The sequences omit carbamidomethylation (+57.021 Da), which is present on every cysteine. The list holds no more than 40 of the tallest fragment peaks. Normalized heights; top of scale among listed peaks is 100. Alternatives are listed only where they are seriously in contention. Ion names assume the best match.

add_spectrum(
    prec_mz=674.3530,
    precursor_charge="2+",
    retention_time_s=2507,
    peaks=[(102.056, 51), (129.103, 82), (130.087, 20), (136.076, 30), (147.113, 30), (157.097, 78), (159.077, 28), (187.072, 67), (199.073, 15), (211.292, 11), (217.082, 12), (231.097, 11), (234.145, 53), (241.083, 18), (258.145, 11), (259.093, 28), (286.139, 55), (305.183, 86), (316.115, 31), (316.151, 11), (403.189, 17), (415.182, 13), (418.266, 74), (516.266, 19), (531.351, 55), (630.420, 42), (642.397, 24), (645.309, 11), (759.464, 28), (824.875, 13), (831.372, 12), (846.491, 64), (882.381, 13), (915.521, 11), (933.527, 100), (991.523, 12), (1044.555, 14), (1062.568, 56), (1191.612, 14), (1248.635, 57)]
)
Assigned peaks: 102.056 (Imm-E) | 129.103 (a2) | 130.087 (y1-NH3) | 147.113 (y1) | 157.097 (b2) | 159.077 (internal AS) | 187.072 (internal GE) | 199.073 (internal ES-H2O) | 217.082 (internal ES) | 231.097 (internal EE-CO) | 234.145 (y2) | 241.083 (internal EE-H2O) | 258.145 (a3) | 259.093 (internal EE) | 286.139 (b3) | 305.183 (y3) | 316.115 (internal GEE) | 316.151 (internal SEV) | 415.182 (b4) | 418.266 (y4) | 531.351 (y5) | 630.420 (y6) | 759.464 (y7) | 846.491 (y8) | 915.521 (y9-H2O) | 933.527 (y9) | 1044.555 (y10-H2O) | 1062.568 (y10) | 1191.612 (y11) | 1248.635 (y12)
ID: VGEESSEVIIASK
Estimated confidence: 99%
Mods: none
Chemical formula: C57H98N14O23
Monoisotopic mass: 1346.6929 Da
Share of listed intensity explained: 88%
Order not fixed by the main ion series: none

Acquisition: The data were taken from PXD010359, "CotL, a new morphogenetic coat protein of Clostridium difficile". Sample from Clostridioides difficile 630. Experimental condition: strain: 630; material: spores; extract: total spore proteins, urea 8 M. enzyme=trypsin. Acquired on Q Exactive HF with HCD.